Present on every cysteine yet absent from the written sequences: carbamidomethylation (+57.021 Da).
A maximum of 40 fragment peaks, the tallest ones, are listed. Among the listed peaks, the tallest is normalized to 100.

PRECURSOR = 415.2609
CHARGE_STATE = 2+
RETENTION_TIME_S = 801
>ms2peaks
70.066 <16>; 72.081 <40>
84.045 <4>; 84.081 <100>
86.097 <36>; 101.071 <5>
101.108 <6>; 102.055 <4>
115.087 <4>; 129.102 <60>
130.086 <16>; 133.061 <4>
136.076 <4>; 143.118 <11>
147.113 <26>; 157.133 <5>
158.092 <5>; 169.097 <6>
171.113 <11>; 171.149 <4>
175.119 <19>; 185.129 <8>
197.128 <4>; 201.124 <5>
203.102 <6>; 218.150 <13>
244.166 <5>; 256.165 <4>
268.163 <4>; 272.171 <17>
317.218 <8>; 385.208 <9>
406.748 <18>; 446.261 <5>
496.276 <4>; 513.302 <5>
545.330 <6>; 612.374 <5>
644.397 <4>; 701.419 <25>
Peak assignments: 72.081 [V immonium] | 84.045 [E-H2O immonium] | 84.081 [K-NH3 immonium] | 101.108 [a(1)] | 102.055 [E immonium] | 129.102 [y(1)-H2O] | 130.086 [y(1)-NH3] | 147.113 [y(1)] | 169.097 [b(2)-NH3] | 201.124 [y(2)-NH3] | 218.150 [y(2)] | 256.165 [GVV internal] | 268.163 [b(3)-NH3] | 317.218 [y(3)] | 385.208 [GVVE internal] | 406.748 [parent-NH3(2+)] | 446.261 [y(4)] | 496.276 [b(5)-NH3] | 513.302 [b(5)] | 545.330 [y(5)] | 612.374 [b(6)] | 644.397 [y(6)] | 701.419 [y(7)]
Best candidate: KGVVEVAK
Assignment confidence: high, 99%
Theoretical neutral mass: 828.5069 Da; Mass error: +0.4 ppm; Bond coverage: 7 of 7; Precursor neutral mass: 828.507 Da; Residues the ladder does not order: none

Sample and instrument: Peptides were generated by digestion with trypsin. Acquisition details: instrument Q Exactive Plus, fragmentation HCD.